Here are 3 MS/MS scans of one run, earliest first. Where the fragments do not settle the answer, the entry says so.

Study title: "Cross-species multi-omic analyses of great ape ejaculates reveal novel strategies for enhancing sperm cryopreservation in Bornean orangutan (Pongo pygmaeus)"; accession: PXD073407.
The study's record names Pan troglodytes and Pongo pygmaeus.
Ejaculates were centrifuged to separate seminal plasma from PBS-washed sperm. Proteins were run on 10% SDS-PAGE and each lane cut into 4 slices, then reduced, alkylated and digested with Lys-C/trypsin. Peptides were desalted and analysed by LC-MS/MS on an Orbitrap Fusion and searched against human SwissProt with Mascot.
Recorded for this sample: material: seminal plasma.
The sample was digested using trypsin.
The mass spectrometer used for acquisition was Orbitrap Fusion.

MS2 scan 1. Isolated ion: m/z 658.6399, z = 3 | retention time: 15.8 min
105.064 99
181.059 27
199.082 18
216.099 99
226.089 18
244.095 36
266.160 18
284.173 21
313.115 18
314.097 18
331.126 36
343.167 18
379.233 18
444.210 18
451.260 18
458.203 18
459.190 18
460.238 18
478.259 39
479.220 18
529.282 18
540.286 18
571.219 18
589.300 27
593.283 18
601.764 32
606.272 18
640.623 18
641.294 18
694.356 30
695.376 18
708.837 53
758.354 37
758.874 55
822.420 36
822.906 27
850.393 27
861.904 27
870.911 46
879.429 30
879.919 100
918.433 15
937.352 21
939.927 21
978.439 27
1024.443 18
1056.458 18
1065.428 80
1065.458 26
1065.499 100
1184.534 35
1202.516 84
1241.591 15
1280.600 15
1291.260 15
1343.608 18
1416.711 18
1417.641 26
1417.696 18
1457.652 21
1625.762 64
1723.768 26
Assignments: 284.17 = y2, 478.26 = y4, 850.39 = y7, 978.44 = y8, 1065.46 = y9, 1202.52 = y10, 601.76 = y10(2+), 708.84 = y12(2+), 758.35 = y13(2+), 879.92 = y15(2+), 216.10 = b2, 331.13 = b3, 459.19 = b4, 266.16 = y2-H2O, 1184.53 = y10-H2O, 1625.76 = y14-H2O, 870.91 = y15-H2O(2+), 313.12 = b3-H2O, 314.10 = b3-NH3, 641.29 = b6-H2O, 244.10 = internal QN(deam), 444.21 = internal N(deam)QVT
Assignment: SQN(deam)QVTIHSQDQEHGHK
Conf.: 98%
Also possible: -
Explained intensity: 45%; Measured neutral mass: 1972.898 Da; Order not fixed by the main ion series: S1-Q2, T6-I7, D11-E13, H14-G15, H16-K17

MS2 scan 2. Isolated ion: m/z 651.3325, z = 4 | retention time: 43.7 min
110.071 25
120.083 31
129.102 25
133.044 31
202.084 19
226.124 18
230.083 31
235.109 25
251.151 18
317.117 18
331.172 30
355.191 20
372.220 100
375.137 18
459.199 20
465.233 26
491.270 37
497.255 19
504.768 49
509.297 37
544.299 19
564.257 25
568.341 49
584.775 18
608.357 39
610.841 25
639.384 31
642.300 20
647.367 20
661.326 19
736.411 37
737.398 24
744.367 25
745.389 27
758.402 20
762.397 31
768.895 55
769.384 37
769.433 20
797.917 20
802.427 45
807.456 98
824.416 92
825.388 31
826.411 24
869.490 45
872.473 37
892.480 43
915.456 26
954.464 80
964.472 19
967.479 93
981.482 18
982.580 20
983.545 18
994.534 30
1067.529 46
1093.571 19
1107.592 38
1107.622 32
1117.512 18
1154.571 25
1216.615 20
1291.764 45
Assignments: 372.22 = y3, 608.36 = y5, 736.41 = y6, 807.46 = y7, 967.48 = y8, 797.92 = y14(2+), 544.30 = b4, 758.40 = b6, 504.77 = b8(2+), 1107.59 = b9, 610.84 = b10(2+), 768.90 = b13(2+), 744.37 = b19(3+), 129.10 = y1-H2O, 355.19 = y3-NH3, 491.27 = y4-H2O, 459.20 = internal VC(cam)AQ, 110.07 = immonium H, 133.04 = immonium C(cam)
Assignment: KLQC(pam)VDLHVISNDVC(cam)AQVHPQK
Conf.: 70%
Also possible: something else, 30%
Measured neutral mass: 2601.301 Da

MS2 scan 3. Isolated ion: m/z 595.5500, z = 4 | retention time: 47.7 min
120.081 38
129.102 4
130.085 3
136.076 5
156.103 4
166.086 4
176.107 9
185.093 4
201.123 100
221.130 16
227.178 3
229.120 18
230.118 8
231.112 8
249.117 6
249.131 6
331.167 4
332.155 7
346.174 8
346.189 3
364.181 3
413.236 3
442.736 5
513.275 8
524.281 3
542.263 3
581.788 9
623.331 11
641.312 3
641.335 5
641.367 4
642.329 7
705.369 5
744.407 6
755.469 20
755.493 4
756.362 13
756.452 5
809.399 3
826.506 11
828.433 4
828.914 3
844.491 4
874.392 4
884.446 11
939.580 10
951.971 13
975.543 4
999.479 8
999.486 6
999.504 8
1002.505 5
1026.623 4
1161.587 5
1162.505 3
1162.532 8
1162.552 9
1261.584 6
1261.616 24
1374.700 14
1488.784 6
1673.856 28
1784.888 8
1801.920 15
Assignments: 513.28 = y4, 641.34 = y5, 756.36 = y6, 884.45 = y7, 442.74 = y7(2+), 999.49 = y8, 1162.55 = y9, 581.79 = y9(2+), 1261.62 = y10, 1374.70 = y11, 744.41 = y12(2+), 1673.86 = y14, 1801.92 = y15, 951.97 = y16(2+), 229.12 = b2, 1002.51 = b17(2+), 129.10 = y1-H2O, 130.09 = y1-NH3, 623.33 = y5-H2O, 828.43 = y14-H2O(2+), 828.91 = y14-NH3(2+), 1784.89 = y15-NH3, 874.39 = b8-H2O, 201.12 = a2, 227.18 = internal LL, 120.08 = immonium F, 136.08 = immonium Y
Assignment: DIFTTQGELLVYDKN(deam)QHQTK
Conf.: 95%
Also possible: -
Explained intensity: 62%; Species: Pongo pygmaeus; Measured neutral mass: 2378.171 Da; Order not fixed by the main ion series: D1-I2, F3-T4, G7-E8, Q18-K20